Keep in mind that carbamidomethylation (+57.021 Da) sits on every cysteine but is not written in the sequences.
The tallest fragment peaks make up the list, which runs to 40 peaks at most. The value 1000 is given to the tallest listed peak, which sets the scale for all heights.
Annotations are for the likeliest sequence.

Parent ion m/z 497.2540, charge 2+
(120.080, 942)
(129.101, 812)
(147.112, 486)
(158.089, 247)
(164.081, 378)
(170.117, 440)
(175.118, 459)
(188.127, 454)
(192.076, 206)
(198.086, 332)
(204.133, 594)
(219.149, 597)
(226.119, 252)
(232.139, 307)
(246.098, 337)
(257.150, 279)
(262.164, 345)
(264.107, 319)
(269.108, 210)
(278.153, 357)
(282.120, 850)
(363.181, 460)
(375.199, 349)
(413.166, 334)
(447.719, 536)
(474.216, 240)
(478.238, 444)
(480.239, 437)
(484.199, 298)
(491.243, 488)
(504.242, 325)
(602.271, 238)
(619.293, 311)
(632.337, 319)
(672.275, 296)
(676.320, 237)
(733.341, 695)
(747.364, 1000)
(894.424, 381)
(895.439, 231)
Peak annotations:
147.112  y1 +K
204.133  y2 +G
375.199  y4 +GN
504.242  y5 +E
632.337  y6 +K
747.364  y7 +D
894.424  y8 +F
447.719  y8++
676.320  b6
129.101  y1-H2O
219.149  a2
120.080  Imm-F
Ranking:
* VFDKEGNGK, 0.99
Modifications: none; Theoretical neutral mass: 992.4927 Da; Mass error: +0.7 ppm; Intensity explained: 39%; Bonds covered: 8 of 8; Protein: Myosin light chain 6B (MYL6B, P14649); Protein's organism: Homo sapiens

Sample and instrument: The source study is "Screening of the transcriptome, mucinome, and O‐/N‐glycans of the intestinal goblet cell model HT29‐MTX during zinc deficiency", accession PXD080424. Organism of origin: Homo sapiens. The sample was digested using trypsin. Instrument: Orbitrap Eclipse; fragmentation: HCD.